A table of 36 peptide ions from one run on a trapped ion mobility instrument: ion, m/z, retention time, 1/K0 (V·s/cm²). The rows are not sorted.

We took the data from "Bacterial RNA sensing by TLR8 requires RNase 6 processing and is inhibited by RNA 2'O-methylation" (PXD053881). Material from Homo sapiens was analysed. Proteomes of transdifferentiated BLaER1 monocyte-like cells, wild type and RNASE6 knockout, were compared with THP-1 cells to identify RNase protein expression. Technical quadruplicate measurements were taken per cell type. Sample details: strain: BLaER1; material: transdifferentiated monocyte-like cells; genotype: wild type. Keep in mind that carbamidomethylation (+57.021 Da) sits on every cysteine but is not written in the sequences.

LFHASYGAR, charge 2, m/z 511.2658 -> 1/K0 0.857, RT 14.0 min
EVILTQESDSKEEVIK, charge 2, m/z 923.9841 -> 1/K0 1.214, RT 36.4 min
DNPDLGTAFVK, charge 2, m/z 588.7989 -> 1/K0 0.893, RT 47.9 min
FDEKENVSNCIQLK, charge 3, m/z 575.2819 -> 1/K0 0.785, RT 38.4 min
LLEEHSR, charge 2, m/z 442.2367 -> 1/K0 0.817, RT 6.2 min
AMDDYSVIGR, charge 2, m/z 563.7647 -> 1/K0 0.886, RT 39.5 min
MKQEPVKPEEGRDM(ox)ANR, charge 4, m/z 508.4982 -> 1/K0 0.793, RT 6.7 min
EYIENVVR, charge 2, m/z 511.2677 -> 1/K0 0.872, RT 33.1 min
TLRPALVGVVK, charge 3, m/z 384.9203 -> 1/K0 0.738, RT 36.2 min
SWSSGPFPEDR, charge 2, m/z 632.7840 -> 1/K0 0.903, RT 42.8 min
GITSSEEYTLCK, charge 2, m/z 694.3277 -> 1/K0 0.965, RT 32.8 min
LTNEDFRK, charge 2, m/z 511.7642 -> 1/K0 0.840, RT 8.2 min
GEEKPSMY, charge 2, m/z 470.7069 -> 1/K0 0.807, RT 12.1 min
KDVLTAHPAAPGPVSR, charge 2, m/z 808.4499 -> 1/K0 1.049, RT 20.3 min
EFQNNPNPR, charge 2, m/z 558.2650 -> 1/K0 0.877, RT 8.3 min
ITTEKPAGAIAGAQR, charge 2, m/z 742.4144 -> 1/K0 1.009, RT 14.8 min
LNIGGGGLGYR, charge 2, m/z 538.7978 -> 1/K0 0.868, RT 42.2 min
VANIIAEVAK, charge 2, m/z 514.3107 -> 1/K0 0.837, RT 49.8 min
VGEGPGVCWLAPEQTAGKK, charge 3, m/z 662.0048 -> 1/K0 0.882, RT 50.6 min
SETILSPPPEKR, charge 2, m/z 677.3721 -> 1/K0 0.953, RT 21.1 min
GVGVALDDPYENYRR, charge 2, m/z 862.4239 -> 1/K0 1.093, RT 45.6 min
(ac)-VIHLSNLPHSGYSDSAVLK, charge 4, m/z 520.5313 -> 1/K0 0.819, RT 48.4 min
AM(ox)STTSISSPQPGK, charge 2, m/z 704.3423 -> 1/K0 0.961, RT 12.6 min
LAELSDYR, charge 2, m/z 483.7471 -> 1/K0 0.857, RT 29.1 min
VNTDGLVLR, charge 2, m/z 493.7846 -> 1/K0 0.829, RT 36.3 min
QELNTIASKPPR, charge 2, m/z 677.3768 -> 1/K0 0.964, RT 16.2 min
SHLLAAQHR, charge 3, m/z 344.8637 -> 1/K0 0.683, RT 3.1 min
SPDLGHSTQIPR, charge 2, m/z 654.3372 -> 1/K0 0.940, RT 21.3 min
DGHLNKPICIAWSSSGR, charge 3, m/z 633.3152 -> 1/K0 0.853, RT 42.9 min
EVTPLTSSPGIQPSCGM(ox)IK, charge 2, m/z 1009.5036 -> 1/K0 1.147, RT 51.1 min
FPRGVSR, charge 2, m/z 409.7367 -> 1/K0 0.761, RT 6.0 min
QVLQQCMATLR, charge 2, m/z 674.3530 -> 1/K0 0.954, RT 41.1 min
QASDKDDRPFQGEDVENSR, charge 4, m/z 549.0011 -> 1/K0 0.821, RT 15.5 min
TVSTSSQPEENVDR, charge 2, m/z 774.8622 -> 1/K0 0.995, RT 12.1 min
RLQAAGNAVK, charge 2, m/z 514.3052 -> 1/K0 0.856, RT 6.0 min
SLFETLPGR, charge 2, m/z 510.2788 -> 1/K0 0.819, RT 53.3 min